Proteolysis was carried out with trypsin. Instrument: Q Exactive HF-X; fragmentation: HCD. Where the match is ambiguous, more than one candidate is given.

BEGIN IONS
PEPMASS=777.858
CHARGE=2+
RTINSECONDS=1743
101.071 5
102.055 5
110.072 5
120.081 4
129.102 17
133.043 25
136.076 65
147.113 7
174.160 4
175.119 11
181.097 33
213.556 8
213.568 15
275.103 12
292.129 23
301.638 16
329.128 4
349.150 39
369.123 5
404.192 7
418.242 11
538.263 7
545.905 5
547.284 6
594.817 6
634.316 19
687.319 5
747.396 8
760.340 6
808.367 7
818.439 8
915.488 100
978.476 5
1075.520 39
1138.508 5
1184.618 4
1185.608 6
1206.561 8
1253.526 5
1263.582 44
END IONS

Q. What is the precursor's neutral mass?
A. Taking the proton mass 1.00728 off the m/z and then multiplying by 2 gives 1553.701 Da.

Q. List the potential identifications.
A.
  YQGMC[Carbamidomethyl]PALSEGSVR - 99%

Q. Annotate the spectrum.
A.
- y1, 175.12
- y4, 418.24
- y5, 547.28
- y6, 634.32
- y7, 747.40
- y8, 818.44
- y9, 915.49
- y10, 1075.52
- y10^2, 538.26
- y11, 1206.56
- y12, 1263.58
- b2, 292.13
- b3, 349.15
- y13-18^2, 687.32
- b2-17, 275.10
- C[Carbamidomethyl]PA internal, 329.13
- imm Q, 101.07
- imm E, 102.06
- imm C(cam), 133.04
- imm Y, 136.08

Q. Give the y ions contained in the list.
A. y1, y4, y5, y6, y7, y8, y9, y10, y11 and y12.

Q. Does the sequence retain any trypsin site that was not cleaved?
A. No missed cleavages.

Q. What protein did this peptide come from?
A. C-type lectin domain-containing protein (XELAEV_18022298mg, A0A974D4H0), residues 186 to 199 (other genes whose proteins hold it: 1).

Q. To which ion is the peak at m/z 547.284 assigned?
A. The ion y5 accounts for m/z 547.284: the last 5 residues (EGSVR), charge 1+.